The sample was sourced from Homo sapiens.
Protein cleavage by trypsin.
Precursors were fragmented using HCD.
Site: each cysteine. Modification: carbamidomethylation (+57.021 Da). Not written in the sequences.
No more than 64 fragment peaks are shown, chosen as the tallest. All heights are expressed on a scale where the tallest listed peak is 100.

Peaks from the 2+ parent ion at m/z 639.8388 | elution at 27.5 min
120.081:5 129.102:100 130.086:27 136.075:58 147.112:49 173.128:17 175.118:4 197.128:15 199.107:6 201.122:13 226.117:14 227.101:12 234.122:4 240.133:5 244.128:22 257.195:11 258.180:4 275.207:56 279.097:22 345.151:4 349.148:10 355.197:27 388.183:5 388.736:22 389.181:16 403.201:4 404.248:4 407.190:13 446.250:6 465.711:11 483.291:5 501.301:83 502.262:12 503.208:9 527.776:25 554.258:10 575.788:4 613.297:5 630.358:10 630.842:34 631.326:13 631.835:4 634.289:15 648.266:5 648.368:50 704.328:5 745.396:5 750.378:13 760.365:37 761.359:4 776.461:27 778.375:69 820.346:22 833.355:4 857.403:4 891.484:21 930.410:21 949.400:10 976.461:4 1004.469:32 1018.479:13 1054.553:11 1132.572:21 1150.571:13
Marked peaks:
120.081: imm F
129.102: y1-18
130.086: y1-17
136.075: imm Y
147.112: y1
197.128: a2
199.107: int PE-28
227.101: int PE
244.128: int DK
257.195: y2-18
258.180: y2-17
275.207: y2
279.097: int YD
355.197: int PEK
388.183: b3
388.736: y6^2+
404.248: y3
407.190: int YDK
446.250: y7^2+
483.291: y4-18
501.301: y4
502.262: int KFPE
503.208: b4
527.776: y8^2+
554.258: int YDKF
613.297: b5-18
630.358: y5-18
631.326: precursor-17^2+
648.368: y5
750.378: a6
760.365: b6-18
776.461: y6
778.375: b6
891.484: y7
1004.469: b8
1054.553: y8
1132.572: b9
Candidates:
1. [Gln->pyro-Glu]-QIYDKFPEKK (very strong)
Mods: cyclisation to pyroglutamate on the N-terminus | Intensity explained: 77% | Bond coverage: 8 of 9 | Residues the ladder does not order: Q1-I2